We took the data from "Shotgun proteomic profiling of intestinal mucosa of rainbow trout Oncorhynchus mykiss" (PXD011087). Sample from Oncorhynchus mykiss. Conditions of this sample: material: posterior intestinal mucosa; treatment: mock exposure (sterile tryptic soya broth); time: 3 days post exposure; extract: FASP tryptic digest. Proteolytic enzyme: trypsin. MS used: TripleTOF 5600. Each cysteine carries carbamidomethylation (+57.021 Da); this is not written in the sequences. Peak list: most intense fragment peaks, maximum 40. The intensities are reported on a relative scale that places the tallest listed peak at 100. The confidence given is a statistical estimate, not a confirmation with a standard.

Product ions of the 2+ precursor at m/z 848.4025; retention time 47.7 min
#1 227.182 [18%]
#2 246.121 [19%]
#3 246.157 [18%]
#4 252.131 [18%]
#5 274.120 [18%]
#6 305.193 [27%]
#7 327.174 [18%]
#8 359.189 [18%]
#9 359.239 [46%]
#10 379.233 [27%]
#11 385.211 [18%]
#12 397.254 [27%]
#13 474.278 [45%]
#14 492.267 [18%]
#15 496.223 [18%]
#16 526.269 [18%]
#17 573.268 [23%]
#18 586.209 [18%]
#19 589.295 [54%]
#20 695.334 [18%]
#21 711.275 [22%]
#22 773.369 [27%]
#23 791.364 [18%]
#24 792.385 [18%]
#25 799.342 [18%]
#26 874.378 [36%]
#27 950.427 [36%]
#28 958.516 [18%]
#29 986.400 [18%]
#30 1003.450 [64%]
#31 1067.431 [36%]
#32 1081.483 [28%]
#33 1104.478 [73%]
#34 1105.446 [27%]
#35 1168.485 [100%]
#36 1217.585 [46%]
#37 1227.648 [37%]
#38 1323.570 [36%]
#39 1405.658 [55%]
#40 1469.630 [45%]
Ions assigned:
- 1168.485: y10
- 1104.478: y10-CH4SO
- 589.295: y5
- 359.239: y3
- 1469.630: y13
- 1067.431: y9
- 246.157: y2
- 791.364: y7
Top candidate: LISTLTEM(ox)SDDDIAR
Certainty: 90%
Next best: nothing close
PTMs: oxidation on M8; Formula: C69H118N18O29S; Error: -7.6 ppm; Share of listed intensity explained: 31%; Backbone bonds with an ion: 7 of 14; Observed mass: 1694.790 Da